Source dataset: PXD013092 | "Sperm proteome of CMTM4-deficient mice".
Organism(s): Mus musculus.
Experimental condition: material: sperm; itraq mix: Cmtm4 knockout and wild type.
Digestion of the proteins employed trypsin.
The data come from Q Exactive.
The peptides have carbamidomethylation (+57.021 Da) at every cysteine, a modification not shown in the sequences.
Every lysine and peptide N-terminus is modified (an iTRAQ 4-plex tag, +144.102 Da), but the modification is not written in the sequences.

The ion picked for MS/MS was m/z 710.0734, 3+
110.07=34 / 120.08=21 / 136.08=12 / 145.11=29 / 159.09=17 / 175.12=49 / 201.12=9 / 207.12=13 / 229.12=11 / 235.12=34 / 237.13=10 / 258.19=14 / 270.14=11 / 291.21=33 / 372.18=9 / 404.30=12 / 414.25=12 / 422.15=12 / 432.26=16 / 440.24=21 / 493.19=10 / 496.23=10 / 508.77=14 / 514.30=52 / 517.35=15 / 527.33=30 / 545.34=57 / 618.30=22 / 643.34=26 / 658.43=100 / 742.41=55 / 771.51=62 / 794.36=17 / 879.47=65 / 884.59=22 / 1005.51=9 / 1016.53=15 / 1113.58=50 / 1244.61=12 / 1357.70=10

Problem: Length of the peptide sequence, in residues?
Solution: A total of 17 residues.

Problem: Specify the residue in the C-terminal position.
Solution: Arginine, written R.

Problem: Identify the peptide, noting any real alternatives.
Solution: LSSLIILMPHHVEPLER
Confidence in the match: high, 99%

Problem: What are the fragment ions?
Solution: [(658.43, "b5"), (879.47, "y7"), (771.51, "b6"), (545.34, "b4"), (742.41, "y6"), (514.30, "y4"), (1113.58, "y9"), (175.12, "y1"), (110.07, "imm H"), (235.12, "internal PH"), (527.33, "b4-H2O"), (145.11, "tag ion"), (643.34, "y5"), (884.59, "b7"), (440.24, "y7²⁺"), (432.26, "b3"), (517.35, "a4"), (1016.53, "y8"), (508.77, "y8²⁺"), (258.19, "b1"), (207.12, "internal PH-CO"), (1244.61, "y10"), (414.25, "b3-H2O"), (229.12, "internal VE"), (237.13, "internal HV"), (1357.70, "y11"), (372.18, "internal PHH"), (201.12, "internal SL")]

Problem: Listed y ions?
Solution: y1, y4, y5, y6, y7, y8, y9, y10 and y11.